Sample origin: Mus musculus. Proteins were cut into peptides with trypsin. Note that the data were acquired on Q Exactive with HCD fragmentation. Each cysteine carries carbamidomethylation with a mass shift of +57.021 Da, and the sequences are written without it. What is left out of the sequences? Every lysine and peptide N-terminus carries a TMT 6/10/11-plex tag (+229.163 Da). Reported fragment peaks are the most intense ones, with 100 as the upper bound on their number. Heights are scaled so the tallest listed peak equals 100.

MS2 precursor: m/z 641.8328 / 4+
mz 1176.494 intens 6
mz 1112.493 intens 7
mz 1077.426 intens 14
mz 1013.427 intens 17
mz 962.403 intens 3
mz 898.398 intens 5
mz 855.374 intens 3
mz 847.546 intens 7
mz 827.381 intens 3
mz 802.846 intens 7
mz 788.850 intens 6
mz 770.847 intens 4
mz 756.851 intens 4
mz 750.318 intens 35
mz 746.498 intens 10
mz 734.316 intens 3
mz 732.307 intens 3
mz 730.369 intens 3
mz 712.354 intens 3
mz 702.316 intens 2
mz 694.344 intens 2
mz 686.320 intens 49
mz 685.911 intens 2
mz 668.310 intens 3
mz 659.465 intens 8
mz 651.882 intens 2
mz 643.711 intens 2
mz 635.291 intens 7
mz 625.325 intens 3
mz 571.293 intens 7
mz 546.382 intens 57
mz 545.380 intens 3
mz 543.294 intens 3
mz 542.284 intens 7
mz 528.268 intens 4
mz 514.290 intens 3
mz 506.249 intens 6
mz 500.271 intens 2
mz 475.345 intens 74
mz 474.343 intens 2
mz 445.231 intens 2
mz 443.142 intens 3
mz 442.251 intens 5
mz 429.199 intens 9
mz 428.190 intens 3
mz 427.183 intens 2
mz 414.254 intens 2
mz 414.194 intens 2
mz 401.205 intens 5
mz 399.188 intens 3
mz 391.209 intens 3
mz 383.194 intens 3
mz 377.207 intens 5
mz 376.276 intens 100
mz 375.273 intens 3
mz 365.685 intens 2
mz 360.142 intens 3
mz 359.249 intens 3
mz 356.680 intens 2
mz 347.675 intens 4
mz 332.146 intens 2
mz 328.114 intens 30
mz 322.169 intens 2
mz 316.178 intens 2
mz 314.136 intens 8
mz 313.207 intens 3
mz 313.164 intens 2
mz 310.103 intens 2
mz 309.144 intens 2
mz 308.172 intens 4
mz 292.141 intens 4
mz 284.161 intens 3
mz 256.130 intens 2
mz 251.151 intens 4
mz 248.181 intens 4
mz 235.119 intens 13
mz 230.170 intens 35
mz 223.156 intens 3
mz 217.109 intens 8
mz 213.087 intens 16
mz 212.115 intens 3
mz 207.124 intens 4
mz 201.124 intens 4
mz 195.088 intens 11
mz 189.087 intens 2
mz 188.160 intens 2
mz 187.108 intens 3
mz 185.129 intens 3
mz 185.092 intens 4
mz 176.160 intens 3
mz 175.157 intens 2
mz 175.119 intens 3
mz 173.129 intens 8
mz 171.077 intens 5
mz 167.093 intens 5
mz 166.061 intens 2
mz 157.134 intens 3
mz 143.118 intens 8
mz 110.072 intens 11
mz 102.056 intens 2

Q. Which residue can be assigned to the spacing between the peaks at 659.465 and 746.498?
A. Peak-to-peak difference 87.033; matches serine (S), residue mass 87.032.

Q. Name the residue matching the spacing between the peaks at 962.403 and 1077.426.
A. With a residue mass of 115.027, aspartate (D) matches the gap of 115.023.

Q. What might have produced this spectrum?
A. M[+15.9949]EEDPDDVPHGHITSLAVK
Probability correct: 99%

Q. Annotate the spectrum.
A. 376.276: y1; 475.345: y2; 546.382: y3; 686.320: b4-CH4SO; 750.318: b4; 230.170: whole tag; 328.114: internal-DPD; 1013.427: b7-CH4SO; 213.087: internal-DP; 1077.426: b7; 235.119: internal-PH; 195.088: internal-HG; 110.072: imm. H; 746.498: y5; 429.199: internal-PHGH; 173.129: internal-SL-CO; 659.465: y4; 802.846: b12++; 635.291: b3; 542.284: internal-PHGHI; 571.293: b3-CH4SO; 847.546: y6; 1112.493: b8-CH4SO; 506.249: b2; 1176.494: b8; 442.251: b2-CH4SO; 898.398: b6-CH4SO; 377.207: b1; 171.077: internal-TS-H2O; 167.093: internal-HG-CO; 207.124: internal-PH-CO; 308.172: internal-GHI; 292.141: internal-PHG; 201.124: internal-SL; 251.151: internal-HI; 185.092: internal-DP-CO; 157.134: internal-LA-CO; 359.249: y1-NH3; 443.142: internal-DPDD; 223.156: internal-HI-CO; 391.209: internal-VPHG; 734.316: b11++; 962.403: b6; 732.307: b4-H2O; 185.129: internal-LA; 427.183: internal-PDDV; 102.056: imm. E; 332.146: internal-HGH; 189.087: internal-TS; 445.231: internal-HGHI; 685.911: y11-H2O++

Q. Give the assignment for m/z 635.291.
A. Peak m/z 635.291 -> b3: the first 3 residues (MEE), charge 1+.

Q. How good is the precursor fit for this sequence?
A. The calculated m/z is 641.8321, so the error is +1.1 ppm.

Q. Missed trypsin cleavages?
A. No.